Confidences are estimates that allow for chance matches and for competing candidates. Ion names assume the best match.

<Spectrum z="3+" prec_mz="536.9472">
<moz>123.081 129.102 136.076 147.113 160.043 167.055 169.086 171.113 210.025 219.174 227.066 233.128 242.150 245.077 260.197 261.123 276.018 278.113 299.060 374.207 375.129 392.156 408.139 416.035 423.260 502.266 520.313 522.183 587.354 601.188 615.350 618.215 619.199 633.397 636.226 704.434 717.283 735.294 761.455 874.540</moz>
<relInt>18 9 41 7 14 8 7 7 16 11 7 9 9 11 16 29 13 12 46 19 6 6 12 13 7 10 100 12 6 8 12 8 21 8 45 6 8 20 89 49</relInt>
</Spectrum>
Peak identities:
mz,ion
520.313,y4
761.455,y7
874.540,y8
636.226,b5
136.076,immonium Y
261.123,internal PY
619.199,b5-NH3
735.294,b6
374.207,internal LPY
260.197,y2
522.183,b4
278.113,internal YN
408.139,b3
245.077,b2
242.150,internal IGA
233.128,internal PY-CO
129.102,y1-H2O
633.397,y5
717.283,b6-H2O
618.215,b5-H2O
147.113,y1
227.066,b2-H2O
171.113,internal IG
423.260,y3
704.434,y6
392.156,internal YNN
Peptide call: (+42.01)-SDYNNVIGALPYLK
Confidence: 90%
Competing matches: nothing close
PTMs: acetylation on the N-terminus
Formula: C74H113N17O23
Monoisotopic mass: 1607.8195 Da
Precursor mass error: +0.2 ppm
Intensity explained: 75%
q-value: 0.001

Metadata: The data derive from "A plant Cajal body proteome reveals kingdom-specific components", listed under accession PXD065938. Sample from Nicotiana benthamiana. The sample: material: leaf; extract: streptavidin-enriched biotinylated proteins; treatment: biotin labelling; method: Q Exactive HF, top7; pooled peak list. Digestion: trypsin. The peak lists were processed by MaxQuant, which moves fragments of known charge to their 1+ m/z.